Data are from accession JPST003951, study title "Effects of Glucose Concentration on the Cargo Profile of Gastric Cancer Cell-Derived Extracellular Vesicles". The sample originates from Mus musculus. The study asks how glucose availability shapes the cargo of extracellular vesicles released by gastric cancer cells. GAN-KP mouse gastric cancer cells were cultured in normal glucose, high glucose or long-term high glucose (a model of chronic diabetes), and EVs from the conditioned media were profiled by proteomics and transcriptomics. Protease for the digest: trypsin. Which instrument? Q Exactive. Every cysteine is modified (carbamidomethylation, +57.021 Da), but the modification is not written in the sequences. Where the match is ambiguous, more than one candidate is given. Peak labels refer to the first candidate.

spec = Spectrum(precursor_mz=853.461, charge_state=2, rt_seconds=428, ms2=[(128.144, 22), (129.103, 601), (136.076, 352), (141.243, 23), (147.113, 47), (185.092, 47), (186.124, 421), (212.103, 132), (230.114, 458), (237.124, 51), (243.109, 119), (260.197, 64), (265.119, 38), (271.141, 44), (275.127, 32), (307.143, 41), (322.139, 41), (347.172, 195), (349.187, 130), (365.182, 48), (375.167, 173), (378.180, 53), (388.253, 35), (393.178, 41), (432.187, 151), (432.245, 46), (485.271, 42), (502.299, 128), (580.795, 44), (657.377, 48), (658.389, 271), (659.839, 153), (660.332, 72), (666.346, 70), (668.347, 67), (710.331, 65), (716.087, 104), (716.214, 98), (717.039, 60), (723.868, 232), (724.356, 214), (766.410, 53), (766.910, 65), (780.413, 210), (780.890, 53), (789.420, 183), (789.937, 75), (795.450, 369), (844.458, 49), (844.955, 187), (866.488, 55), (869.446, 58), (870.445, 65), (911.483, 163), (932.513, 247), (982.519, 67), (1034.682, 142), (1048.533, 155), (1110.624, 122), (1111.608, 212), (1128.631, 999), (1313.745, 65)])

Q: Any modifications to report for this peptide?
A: No modifications to list.

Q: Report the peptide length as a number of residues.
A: Residue count: 16.

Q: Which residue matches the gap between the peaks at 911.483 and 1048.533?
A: Gap of 137.050 observed, consistent with residue mass 137.059 for histidine (H).

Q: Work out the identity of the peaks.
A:
- 129.103: y1-H2O
- 136.076: imm(Y)
- 147.113: y1
- 186.124: internal-GK
- 212.103: b3-H2O
- 230.114: b3
- 237.124: internal-TY-CO
- 243.109: internal-NQ
- 260.197: y2
- 265.119: internal-TY
- 271.141: internal-GVN
- 275.127: internal-HH
- 322.139: internal-TYG
- 349.187: internal-YGK
- 365.182: a4
- 375.167: b4-H2O
- 388.253: y3
- 393.178: b4
- 432.187: b5-H2O
- 485.271: y4-NH3
- 502.299: y4
- 657.377: y12++
- 658.389: y6
- 659.839: b13++
- 723.868: b14++
- 780.413: b15++
- 795.450: y7
- 844.458: p-H2O++
- 844.955: p-NH3++
- 911.483: b9
- 932.513: y8
- 1048.533: b10
- 1111.608: y10-NH3
- 1128.631: y10
- 1313.745: y12

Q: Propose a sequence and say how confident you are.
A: GATYGKPVHHGVNQLK - 99%

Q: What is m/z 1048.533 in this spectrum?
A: m/z 1048.533 is identified as b10, representing the first 10 residues (GATYGKPVHH), charge 1+.

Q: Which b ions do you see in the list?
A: b3, b4, b9, b10, b13, b14 and b15.

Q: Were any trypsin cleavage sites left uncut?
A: No missed cleavages.